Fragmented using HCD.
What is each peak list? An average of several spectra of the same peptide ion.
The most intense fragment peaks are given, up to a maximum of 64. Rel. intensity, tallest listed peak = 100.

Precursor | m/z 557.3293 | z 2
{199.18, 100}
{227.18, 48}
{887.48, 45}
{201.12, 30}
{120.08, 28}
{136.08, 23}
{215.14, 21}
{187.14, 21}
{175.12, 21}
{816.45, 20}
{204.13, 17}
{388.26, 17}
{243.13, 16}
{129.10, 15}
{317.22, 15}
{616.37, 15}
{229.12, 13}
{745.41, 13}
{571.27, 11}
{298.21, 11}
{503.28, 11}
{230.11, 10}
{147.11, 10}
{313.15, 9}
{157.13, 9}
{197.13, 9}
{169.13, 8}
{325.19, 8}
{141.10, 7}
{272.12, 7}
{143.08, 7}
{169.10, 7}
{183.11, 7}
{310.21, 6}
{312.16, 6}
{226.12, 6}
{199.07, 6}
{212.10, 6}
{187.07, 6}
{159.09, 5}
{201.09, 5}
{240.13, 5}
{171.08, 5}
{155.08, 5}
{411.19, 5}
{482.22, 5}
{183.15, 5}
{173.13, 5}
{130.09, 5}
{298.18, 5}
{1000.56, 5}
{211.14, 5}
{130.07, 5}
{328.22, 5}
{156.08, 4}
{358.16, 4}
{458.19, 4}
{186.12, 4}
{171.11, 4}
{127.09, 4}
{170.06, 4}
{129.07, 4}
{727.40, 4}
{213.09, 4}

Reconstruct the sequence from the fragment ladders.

Taking the precursor at m/z 557.3293 with its charge of 2+, we get a neutral mass of 1112.644 Da.

The y series goes from the C-terminus, and its starting value is water plus a proton (19.018):
y1 147.11: +128.09 = K
y2 204.13: +57.02 = G
y3 317.22: +113.09 = L/I
y4 388.26: +71.04 = A
y5 503.28: +115.02 = D
y6 616.37: +113.09 = L/I
y7 745.41: +129.04 = E
y8 816.45: +71.04 = A
y9 887.48: +71.03 = A
y10 1000.56: +113.08 = L/I
Interval from the last y ion to the full peptide (MH+): 113.09 = L/I

b series, N-terminal end first, starting from the mass of a proton (1.007):
b2 227.18: +226.17 = tentatively L/I + L/I
b3 298.21: +71.03 = A

Matched to LLAAELDALGK, 1112.644 Da calc. Note that the steps do not separate L from I.

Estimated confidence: near certain
Marked peaks: 199.18 (a2); 227.18 (b2); 887.48 (y9); 201.12 (internal LD-CO); 215.14 (internal EL-CO); 816.45 (y8); 204.13 (y2); 388.26 (y4); 243.13 (internal EL); 129.10 (y1-H2O); 317.22 (y3); 616.37 (y6); 229.12 (internal LD); 745.41 (y7); 298.21 (b3); 503.28 (y5); 147.11 (y1); 272.12 (internal AAE); 143.08 (internal AA); 187.07 (internal DA); 201.09 (internal AE); 130.09 (y1-NH3); 1000.56 (y10); 358.16 (internal ELD); 186.12 (y2-H2O); 171.11 (internal LG); 727.40 (y7-H2O)